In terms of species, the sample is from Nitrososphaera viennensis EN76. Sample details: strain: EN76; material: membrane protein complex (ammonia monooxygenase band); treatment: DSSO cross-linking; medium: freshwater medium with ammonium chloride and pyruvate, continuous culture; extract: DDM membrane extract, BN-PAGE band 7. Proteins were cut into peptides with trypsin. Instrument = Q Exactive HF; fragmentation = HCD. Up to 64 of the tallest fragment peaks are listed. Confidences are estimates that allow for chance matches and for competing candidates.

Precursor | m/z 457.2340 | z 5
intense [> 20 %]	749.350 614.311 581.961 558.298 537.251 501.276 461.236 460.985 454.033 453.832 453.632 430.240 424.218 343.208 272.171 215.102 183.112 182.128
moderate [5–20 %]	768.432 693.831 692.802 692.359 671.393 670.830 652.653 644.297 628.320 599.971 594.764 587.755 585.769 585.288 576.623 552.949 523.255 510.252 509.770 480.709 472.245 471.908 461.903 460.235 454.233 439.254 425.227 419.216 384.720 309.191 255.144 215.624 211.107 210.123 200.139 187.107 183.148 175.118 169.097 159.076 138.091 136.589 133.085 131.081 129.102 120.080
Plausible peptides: no peptide assigned
Observed mass: 2281.134 Da